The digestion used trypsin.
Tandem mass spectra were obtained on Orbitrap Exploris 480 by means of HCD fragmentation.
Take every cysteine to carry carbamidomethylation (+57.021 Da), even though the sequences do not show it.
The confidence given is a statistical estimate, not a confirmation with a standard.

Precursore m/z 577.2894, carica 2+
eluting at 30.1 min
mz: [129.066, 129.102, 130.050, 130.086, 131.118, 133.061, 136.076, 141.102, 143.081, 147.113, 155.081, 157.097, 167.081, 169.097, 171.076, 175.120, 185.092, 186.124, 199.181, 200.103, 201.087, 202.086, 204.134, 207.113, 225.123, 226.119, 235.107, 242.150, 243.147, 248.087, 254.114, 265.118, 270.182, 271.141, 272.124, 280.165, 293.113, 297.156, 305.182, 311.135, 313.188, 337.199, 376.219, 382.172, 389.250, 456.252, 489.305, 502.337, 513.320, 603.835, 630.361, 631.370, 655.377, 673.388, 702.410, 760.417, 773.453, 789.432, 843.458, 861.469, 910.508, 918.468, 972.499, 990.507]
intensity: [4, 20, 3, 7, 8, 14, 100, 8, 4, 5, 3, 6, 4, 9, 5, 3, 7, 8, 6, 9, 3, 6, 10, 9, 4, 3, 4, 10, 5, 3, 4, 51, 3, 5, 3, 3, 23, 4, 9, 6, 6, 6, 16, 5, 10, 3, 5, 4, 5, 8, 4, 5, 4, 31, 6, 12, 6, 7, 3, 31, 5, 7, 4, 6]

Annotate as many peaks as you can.
mz,ion
147.113,y1 +K
305.182,y3 +GT
376.219,y4 +A
489.305,y5 +I
673.388,y7 +PS
337.199,y7^2+
760.417,y8 +S
861.469,y9 +T
990.507,y10 +E
293.113,b2 +YE
129.102,y1-H2O
130.086,y1-NH3
655.377,y7-H2O
843.458,y9-H2O
972.499,y10-H2O
265.118,a2
129.066,AG internal
157.097,SP-CO internal
167.081,SP-H2O internal
185.092,SP internal
242.150,IAG internal
254.114,SPS-H2O internal
272.124,SPS internal
136.076,immonium Y

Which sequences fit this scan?
  YETSPSIAGTK (confidence 0.98)

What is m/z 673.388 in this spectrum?
Peak at m/z 673.388, assigned y7: the last 7 residues (PSIAGTK), charge 1+.

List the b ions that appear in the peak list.
b2.

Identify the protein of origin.
Thiol:disulfide interchange protein (dsbA, Q1LS92), residues 183 to 193.